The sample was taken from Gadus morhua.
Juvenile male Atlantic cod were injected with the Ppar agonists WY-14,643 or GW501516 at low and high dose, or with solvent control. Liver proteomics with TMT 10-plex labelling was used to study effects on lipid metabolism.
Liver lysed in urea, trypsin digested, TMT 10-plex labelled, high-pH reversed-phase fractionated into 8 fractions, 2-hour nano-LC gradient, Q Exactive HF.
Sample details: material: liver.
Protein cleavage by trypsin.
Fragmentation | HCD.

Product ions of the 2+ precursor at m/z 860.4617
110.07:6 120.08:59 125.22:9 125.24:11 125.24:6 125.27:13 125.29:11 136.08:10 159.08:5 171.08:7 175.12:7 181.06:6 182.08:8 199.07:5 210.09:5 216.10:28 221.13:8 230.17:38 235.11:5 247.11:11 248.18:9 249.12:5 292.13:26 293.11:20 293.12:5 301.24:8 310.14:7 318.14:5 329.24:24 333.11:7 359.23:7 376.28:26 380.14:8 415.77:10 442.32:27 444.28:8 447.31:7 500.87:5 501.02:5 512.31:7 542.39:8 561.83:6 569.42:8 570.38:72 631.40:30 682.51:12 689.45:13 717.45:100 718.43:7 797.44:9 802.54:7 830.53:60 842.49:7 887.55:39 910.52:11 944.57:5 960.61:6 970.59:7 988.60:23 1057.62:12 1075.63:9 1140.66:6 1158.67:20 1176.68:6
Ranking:
1) [TMT6plex]-VLQFLGTSTFSQY (confidence 0.99)
Molecular formula: C78[13C]4H123N16[15N]O23
Monoisotopic mass: 1718.9082 Da
Bonds covered: 11 of 12
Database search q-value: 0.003
Protein: Alcohol dehydrogenase 8b (LOC115543782, A0A8C4ZCS5)
Organism: Gadus morhua
Precursor neutral mass: 1718.909 Da
Termini: one end was not made by the enzyme
Order not fixed by the main ion series: F10-S11
Labelled peaks: y1+ (182.08), y2+ (310.14), b1+ (329.24), b2+ (442.32), b3+ (570.38), b4+ (717.45), b5+ (830.53), b6+ (887.55), b7+ (988.60), b8+ (1075.63), b9+ (1176.68), y2-H2O+ (292.13), y2-NH3+ (293.11), y3-NH3+ (380.14), b7-H2O+ (970.59), b8-H2O+ (1057.62), b9-H2O+ (1158.67), a1+ (301.24), a3+ (542.39), a4+ (689.45), a5+ (802.54), a7+ (960.61), internal-GT (159.08), internal-SQ (216.10), internal-TF-CO (221.13), internal-FS (235.11), internal-TF (249.12), immonium F (120.08), immonium Y (136.08), cleaved tag (230.17)